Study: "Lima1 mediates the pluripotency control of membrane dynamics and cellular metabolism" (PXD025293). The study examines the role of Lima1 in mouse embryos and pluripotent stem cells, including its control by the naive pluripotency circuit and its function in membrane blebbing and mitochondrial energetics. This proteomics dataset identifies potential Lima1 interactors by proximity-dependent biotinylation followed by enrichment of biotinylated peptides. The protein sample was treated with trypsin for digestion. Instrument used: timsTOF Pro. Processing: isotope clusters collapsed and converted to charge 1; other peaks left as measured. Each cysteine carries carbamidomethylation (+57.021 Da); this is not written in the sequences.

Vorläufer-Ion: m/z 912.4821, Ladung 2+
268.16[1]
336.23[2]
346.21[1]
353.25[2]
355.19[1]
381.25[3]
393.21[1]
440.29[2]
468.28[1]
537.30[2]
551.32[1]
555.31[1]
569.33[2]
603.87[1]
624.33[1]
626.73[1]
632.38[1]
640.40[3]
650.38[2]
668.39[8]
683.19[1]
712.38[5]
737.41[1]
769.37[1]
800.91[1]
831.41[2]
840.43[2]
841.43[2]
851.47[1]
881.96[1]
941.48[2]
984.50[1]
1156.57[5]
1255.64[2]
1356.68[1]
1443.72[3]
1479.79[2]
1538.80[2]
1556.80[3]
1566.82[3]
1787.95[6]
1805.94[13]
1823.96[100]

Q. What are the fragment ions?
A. 1823.96 [parent]; 668.39 [b7]; 1156.57 [y11]; 712.38 [y7]; 1556.80 [y15]; 1443.72 [y14]; 381.25 [b4]; 640.40 [a7]; 353.25 [a4]; 440.29 [a5]; 569.33 [b6]; 1255.64 [y12]; 650.38 [b7-H2O]; 1538.80 [y15-H2O]; 840.43 [y8]; 941.48 [y9]; 346.21 [y3]; 737.41 [b8-H2O]; 268.16 [b3]; 468.28 [b5]; 551.32 [b6-H2O]; 1356.68 [y13]

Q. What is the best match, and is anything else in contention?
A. GPLLSTVSQTQGHTAAQK, 99%

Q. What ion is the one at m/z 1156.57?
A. m/z 1156.57 is assigned as y11, that is, the last 11 residues (SQTQGHTAAQK), charge 1+.

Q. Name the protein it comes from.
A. Kinesin-like protein KIFC1 (Kifc1, Q9QWT9), residues 71 to 88.